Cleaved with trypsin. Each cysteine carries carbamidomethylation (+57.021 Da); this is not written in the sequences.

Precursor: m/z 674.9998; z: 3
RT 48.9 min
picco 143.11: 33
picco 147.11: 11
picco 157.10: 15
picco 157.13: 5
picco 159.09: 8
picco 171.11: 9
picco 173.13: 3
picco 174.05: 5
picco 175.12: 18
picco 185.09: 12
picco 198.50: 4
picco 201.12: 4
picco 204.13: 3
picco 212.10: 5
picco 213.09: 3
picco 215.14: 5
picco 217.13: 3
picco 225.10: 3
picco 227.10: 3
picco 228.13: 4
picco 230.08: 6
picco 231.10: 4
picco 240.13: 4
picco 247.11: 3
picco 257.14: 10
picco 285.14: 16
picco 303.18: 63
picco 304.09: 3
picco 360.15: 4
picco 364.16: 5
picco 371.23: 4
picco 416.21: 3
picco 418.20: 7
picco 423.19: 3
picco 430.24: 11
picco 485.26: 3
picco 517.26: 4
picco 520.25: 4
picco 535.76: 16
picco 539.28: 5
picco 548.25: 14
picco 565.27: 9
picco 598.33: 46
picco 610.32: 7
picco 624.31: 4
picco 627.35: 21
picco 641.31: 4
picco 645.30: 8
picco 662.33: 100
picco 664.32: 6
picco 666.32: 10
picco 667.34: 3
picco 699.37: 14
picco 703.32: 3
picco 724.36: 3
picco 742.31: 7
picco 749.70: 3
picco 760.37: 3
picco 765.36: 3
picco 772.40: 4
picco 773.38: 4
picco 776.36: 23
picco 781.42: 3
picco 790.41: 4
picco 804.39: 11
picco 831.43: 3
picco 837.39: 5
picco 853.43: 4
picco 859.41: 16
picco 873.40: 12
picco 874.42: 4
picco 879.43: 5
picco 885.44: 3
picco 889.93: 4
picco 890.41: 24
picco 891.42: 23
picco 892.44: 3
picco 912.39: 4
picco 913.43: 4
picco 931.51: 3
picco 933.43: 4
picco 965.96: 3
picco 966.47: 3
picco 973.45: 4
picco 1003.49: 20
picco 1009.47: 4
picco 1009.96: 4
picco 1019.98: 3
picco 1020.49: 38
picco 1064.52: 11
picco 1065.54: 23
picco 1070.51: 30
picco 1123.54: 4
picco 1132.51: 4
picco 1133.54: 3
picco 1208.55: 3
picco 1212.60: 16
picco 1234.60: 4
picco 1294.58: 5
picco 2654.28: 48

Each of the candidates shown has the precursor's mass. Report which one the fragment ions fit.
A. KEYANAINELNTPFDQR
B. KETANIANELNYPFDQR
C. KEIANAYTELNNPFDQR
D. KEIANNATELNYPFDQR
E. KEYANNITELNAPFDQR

Pick C, KEIANAYTELNNPFDQR. b and y ion matches: 6 for A, 5 for B, 13 for C, 6 for D and 5 for E.

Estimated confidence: high, 99%
Fragment annotation: 662.33 [y5]; 303.18 [y2]; 1020.49 [b9]; 890.41 [y7]; 776.36 [y6]; 627.35 [b6]; 1003.49 [y8]; 175.12 [y1]; 548.25 [y4-NH3]; 873.40 [y7-NH3]; 565.27 [y4]; 645.30 [y5-NH3]; 610.32 [b6-NH3]; 418.20 [y3]; 539.28 [b5-NH3]; 790.41 [b7]; 773.38 [b7-NH3]; 371.23 [b3]; 874.42 [b8-NH3]; 240.13 [b2-H2O]; 360.15 [internal PFD]; 624.31 [b11(2+)]; 772.40 [b7-H2O]